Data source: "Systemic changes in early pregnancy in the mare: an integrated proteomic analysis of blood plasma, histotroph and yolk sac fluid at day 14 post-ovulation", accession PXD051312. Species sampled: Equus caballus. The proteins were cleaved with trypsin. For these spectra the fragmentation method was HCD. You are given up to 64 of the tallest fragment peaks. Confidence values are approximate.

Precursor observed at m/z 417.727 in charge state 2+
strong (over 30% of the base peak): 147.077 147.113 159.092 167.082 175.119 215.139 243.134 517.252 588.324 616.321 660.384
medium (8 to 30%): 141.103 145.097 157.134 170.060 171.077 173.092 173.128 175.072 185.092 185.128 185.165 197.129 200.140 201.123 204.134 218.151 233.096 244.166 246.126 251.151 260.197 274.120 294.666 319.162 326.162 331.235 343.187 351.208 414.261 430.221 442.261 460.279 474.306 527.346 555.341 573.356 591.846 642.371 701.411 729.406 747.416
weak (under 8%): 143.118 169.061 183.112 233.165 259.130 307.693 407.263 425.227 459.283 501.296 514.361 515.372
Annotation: y4 at 474.306; y5 at 660.384; y6 at 747.416; b2 at 175.072; b4 at 517.252; b4 2+ at 259.130; b5 at 616.321; b6 at 729.406; y2-H2O at 201.123; y5-H2O at 642.371; a2 at 147.077; a5 at 588.324; a6 at 701.411; SWR internal at 430.221; WRVI internal at 555.341; imm W at 159.092
Call: SSWRVIS [near certain]
Calculated monoisotopic mass: 833.4396 Da | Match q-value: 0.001 | Termini: one end was not made by the enzyme | Order not fixed by the main ion series: none